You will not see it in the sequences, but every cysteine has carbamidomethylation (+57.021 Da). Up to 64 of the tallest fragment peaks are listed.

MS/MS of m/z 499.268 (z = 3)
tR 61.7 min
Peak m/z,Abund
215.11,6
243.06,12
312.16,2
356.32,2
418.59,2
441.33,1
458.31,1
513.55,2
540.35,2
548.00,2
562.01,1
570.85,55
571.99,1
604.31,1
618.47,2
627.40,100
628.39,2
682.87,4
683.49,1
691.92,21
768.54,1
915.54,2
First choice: IELPQFS[Formyl]IVEHR - 0.85
PTMs: formylation on S7 | Matched intensity: 94% | Bond coverage: 6 of 11 | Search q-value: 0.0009 | Neutral mass: 1494.782 Da | Stretches of unproven order: P4-Q5, F6-I8, E10-R12
Ions assigned: y3 at 441.33; y4 at 540.35; y7 at 915.54; y9 2+ at 570.85; y10 2+ at 627.40; y10 3+ at 418.59; y11 2+ at 691.92; b2 at 243.06; b3 at 356.32; y10-H2O 2+ at 618.47; y11-H2O 2+ at 682.87; a2 at 215.11

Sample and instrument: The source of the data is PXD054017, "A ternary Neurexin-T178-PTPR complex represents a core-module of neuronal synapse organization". Species listed for the study: Mus musculus and Rattus norvegicus. The sample: material: brain membrane fraction; treatment: affinity purification with anti-GBRA1; method: Orbitrap Elite, CID top10. Proteolytic enzyme: trypsin. The fragment scans are low resolution (about ±0.5 m/z).